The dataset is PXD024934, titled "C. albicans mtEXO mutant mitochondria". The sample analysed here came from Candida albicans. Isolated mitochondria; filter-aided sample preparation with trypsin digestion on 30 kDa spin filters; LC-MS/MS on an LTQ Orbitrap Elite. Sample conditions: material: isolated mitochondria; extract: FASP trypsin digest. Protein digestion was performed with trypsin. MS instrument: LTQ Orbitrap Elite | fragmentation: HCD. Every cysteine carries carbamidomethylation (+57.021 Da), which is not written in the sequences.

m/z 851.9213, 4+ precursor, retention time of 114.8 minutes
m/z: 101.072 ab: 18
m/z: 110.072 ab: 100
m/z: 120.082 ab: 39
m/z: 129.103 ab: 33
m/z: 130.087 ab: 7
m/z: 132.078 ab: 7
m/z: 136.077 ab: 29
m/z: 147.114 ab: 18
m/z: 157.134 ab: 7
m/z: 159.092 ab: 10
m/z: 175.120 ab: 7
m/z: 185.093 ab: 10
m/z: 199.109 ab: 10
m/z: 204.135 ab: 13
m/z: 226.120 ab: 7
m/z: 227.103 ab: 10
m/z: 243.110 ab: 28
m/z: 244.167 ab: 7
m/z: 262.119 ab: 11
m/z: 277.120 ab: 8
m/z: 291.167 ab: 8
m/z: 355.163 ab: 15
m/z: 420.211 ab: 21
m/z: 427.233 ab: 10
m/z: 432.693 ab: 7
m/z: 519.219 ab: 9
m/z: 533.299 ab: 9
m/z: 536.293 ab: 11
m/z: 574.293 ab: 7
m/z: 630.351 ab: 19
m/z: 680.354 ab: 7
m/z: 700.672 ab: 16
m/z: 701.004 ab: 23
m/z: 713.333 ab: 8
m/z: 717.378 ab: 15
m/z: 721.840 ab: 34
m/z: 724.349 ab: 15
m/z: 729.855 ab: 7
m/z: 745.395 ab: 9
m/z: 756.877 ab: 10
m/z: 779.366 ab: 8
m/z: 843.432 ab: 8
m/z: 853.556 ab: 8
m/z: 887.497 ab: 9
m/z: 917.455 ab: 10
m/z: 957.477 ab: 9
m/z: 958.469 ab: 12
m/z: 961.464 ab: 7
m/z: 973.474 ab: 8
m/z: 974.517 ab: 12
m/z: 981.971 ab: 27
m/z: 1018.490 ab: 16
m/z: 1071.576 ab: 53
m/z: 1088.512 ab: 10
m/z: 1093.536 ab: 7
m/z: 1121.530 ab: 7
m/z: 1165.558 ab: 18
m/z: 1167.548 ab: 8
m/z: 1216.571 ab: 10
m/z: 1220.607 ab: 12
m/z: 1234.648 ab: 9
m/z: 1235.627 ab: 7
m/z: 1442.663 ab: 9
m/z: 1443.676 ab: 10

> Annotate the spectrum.
y1 +K 147.114
y2 +G 204.135
y4 +SE 420.211
y5 +I 533.299
y6 +P 630.351
y7 +S 717.378
y9 +GI 887.497
y10 +S 974.517
y11 +P 1071.576
y11(2+) 536.293
y12 +Y 1234.648
b3 +GGQ 243.110
b5 +FE 519.219
b9 958.469
b10 +Y 1121.530
b11 +V 1220.607
b13(2+) +HT 729.855
b16(2+) +LFD 917.455
b17(2+) +E 981.971
b18(3+) +H 700.672
b19(3+) +A 724.349
b20(2+) +Y 1167.548
y1-H2O 129.103
y1-NH3 130.087
y10-NH3 957.477
b17-NH3(2+) 973.474
a10 1093.536
PS internal 185.093
FE internal 277.120
PDVYV internal 574.293
imm(Q) 101.072
imm(H) 110.072
imm(F) 120.082
imm(Y) 136.077
b18(3+)+i 701.004

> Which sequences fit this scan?
GGQFEKPDVYVHTLFDEHAYPSGISPISEGK
Match probability: 0.99
Not ruled out: none in contention
Further peaks fit a co-eluting peptide: FNPEQMNYFLEGSK (2+), giving b2 262.119, y3 291.167, y7 843.432, y9 1088.512, y10 1216.571, y12 1442.663